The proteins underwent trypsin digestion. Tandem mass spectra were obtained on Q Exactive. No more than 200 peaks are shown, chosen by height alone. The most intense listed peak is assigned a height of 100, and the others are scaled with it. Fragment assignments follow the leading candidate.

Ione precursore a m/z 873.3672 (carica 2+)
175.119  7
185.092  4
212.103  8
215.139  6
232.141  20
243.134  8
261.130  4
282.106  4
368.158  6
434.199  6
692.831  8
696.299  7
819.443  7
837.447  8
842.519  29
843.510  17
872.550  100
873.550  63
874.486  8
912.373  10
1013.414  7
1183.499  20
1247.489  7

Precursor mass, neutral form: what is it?
1744.720 Da. Working: subtract the proton mass 1.00728 from the m/z, then multiply by 2.

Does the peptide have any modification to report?
Yes, this peptide has oxidation on M7.

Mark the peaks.
y_1: 175.119
y_2: 232.141
y_4: 434.199
y_6: 696.299
y_8: 912.373
y_9: 1013.414
y_11: 1247.489
b_2: 212.103
b_3-NH3: 282.106
b_4-H2O: 368.158
internal-PS: 185.092

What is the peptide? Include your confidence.
NPSSLSM(ox)TSEFDSDGR (0.99)

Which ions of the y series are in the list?
y1, y2, y4, y6, y8, y9 and y11.

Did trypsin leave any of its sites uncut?
None.

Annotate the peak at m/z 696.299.
m/z 696.299: y_6, the last 6 residues (FDSDGR), charge 1+.

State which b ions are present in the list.
b2.